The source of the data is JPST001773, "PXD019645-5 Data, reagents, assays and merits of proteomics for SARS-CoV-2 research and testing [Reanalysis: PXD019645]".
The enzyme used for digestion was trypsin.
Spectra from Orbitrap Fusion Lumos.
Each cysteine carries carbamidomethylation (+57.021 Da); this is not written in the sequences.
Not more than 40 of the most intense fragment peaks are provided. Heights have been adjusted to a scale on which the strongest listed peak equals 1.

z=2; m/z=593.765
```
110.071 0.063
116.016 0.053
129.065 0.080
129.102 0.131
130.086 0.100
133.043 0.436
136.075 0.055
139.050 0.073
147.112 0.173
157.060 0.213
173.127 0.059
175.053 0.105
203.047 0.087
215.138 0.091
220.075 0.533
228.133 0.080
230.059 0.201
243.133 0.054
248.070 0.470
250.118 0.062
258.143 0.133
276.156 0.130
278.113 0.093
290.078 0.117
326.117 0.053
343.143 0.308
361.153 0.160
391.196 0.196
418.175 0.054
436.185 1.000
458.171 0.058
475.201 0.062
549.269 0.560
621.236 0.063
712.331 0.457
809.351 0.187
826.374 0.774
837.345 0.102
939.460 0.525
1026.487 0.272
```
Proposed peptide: CSLNYICEK
Confidence: 0.99
Also possible: none close
Formula: C49H79N13O17S2
Intensity explained: 87%
Bonds covered: 8 of 8
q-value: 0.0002
Observed mass: 1185.515 Da
Order taken from the database: none
Matched peaks: 129.102 [y1-H2O], 130.086 [y1-NH3], 133.043 [a1], 136.075 [imm(Y)], 147.112 [y1], 220.075 [a2], 228.133 [int. LN], 230.059 [b2-H2O], 248.070 [b2], 250.118 [int. NY-CO], 258.143 [y2-H2O], 276.156 [y2], 278.113 [int. NY], 290.078 [int. CE], 343.143 [b3-H2O], 361.153 [b3], 391.196 [int. LNY], 418.175 [y3-H2O], 436.185 [y3], 458.171 [b4-NH3], 549.269 [y4], 621.236 [b5-NH3], 712.331 [y5], 809.351 [y6-NH3], 826.374 [y6], 939.460 [y7], 1026.487 [y8]